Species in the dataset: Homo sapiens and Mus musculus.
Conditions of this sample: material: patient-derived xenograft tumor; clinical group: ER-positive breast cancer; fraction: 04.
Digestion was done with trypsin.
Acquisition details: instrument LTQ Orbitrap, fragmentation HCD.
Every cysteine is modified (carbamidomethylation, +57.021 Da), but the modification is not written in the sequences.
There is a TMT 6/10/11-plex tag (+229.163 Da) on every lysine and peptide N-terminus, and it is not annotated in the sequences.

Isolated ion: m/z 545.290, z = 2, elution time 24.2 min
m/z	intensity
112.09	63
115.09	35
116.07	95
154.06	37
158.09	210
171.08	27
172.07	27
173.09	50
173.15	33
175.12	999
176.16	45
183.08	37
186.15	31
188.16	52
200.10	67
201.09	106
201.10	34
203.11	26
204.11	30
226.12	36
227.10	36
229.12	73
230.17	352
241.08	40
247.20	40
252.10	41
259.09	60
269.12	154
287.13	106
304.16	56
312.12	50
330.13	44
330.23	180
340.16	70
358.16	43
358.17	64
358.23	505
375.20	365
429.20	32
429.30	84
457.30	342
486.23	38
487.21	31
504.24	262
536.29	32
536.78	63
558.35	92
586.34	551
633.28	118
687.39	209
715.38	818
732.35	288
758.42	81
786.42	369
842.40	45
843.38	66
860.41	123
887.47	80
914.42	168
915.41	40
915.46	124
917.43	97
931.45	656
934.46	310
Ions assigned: y1 at 175.12, y2 at 304.16, y3 at 375.20, y4 at 504.24, y5 at 633.28, y6 at 732.35, b1 at 358.23, b2 at 457.30, b3 at 586.34, b4 at 715.38, b5 at 786.42, b6 at 915.46, y1-NH3 at 158.09, y2-NH3 at 287.13, y3-NH3 at 358.17, y4-H2O at 486.23, y4-NH3 at 487.21, a1 at 330.23, a2 at 429.30, a3 at 558.35, a4 at 687.39, a5 at 758.42, a6 at 887.47, parent-H2O²⁺ at 536.29, parent-NH3²⁺ at 536.78, internal EA-CO at 173.09, internal EA-H2O at 183.08, internal EA at 201.09, internal VE at 229.12, internal EE-H2O at 241.08, internal EE at 259.09, internal EEA-H2O at 312.12, internal EEA at 330.13, internal VEE at 358.16, internal VEEA at 429.20, immonium R-NH3 at 112.09, cleaved tag at 230.17
Hits:
#1 QVEEAER, 99%
Mods: only the fixed ones
Chemical formula: C42[13C]4H77N12[15N]O17
Explained intensity: 74%
Backbone bonds with an ion: 6 of 6
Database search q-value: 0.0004
Order taken from the database: none